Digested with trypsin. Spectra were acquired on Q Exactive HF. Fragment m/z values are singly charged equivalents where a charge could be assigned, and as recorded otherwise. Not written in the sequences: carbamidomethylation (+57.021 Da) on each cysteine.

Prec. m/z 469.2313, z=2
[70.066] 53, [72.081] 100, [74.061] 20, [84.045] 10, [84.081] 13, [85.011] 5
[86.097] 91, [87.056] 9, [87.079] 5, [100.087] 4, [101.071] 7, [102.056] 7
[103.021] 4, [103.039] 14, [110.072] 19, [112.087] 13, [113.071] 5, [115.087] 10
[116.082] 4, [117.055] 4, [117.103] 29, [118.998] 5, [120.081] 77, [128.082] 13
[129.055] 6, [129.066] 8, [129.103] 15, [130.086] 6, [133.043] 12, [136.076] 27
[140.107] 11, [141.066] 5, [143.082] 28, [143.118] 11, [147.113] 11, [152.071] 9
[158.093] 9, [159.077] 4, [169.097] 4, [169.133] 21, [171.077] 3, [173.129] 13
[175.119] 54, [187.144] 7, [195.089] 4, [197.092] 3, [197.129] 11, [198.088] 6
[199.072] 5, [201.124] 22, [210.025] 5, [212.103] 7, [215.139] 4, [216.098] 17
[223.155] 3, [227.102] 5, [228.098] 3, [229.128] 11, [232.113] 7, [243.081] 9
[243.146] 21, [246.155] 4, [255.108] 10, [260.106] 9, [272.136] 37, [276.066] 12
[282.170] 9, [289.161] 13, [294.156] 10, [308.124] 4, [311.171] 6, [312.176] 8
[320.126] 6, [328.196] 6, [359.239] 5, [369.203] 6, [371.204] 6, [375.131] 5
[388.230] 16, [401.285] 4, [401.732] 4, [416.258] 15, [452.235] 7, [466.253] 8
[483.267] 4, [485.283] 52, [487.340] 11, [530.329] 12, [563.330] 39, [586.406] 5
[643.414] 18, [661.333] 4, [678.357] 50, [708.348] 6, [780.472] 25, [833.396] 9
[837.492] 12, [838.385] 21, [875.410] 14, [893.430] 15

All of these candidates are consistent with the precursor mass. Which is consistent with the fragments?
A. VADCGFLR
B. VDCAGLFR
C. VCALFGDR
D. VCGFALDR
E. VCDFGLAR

E: VCDFGLAR. Per candidate, the matched b and y ions number 2 for A, 5 for B, 4 for C, 5 for D and 10 for E.

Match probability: 99%
Marked peaks: 175.12 is y1, 246.16 is y2, 359.24 is y3, 416.26 is y4, 563.33 is y5, 282.17 is y5^2, 678.36 is y6, 838.39 is y7, 260.11 is b2, 375.13 is b3, 158.09 is y1-NH3, 229.13 is y2-NH3, 661.33 is y6-NH3, 232.11 is a2, 72.08 is imm. V, 86.10 is imm. L/I, 112.09 is imm. R-NH3, 120.08 is imm. F, 133.04 is imm. C(cam)